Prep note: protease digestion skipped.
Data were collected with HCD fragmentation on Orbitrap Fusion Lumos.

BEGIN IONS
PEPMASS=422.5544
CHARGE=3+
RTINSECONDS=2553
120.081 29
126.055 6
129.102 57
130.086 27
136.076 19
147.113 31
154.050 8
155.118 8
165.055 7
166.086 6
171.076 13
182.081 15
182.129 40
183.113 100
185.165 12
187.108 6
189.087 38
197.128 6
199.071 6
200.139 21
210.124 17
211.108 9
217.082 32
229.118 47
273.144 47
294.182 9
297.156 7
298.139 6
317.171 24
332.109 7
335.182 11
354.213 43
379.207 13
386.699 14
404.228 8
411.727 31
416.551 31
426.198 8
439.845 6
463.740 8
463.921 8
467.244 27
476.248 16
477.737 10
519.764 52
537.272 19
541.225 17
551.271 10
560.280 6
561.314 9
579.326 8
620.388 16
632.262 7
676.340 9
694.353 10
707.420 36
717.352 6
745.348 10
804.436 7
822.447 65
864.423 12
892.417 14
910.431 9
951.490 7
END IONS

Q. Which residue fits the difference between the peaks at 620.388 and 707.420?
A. Here the gap is 87.032, a match for serine (S) with its residue mass of 87.032.

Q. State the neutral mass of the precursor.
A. Mass (neutral) 1264.641 Da, computed as (m/z − 1.00728) × 3.

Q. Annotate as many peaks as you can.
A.
120.081 immonium F
129.102 y1-H2O
130.086 y1-NH3
147.113 y1
187.108 VS internal
189.087 SE-CO internal
199.071 SE-H2O internal
200.139 a2
210.124 b2-H2O
211.108 b2-NH3
217.082 SE internal
294.182 y2
297.156 b3-H2O
298.139 b3-NH3
332.109 SED internal
354.213 y6²⁺
411.727 y7²⁺
416.551 prec-H2O³⁺
426.198 b4-H2O
467.244 y8-H2O²⁺
476.248 y8²⁺
477.737 b9-H2O²⁺
519.764 y9²⁺
541.225 b5-H2O
551.271 b10-H2O²⁺
560.280 b10²⁺
620.388 y5
707.420 y6
804.436 y7-H2O
822.447 y7
951.490 y8

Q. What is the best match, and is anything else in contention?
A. QVSEDSGRLFK (0.99)

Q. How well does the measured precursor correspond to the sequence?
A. Error +0.2 ppm vs. calculated m/z 422.5543.

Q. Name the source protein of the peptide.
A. SLIT-ROBO Rho GTPase-activating protein 2 (SRGAP2, O75044), residues 130 to 140; it is shared, with other genes numbering 2.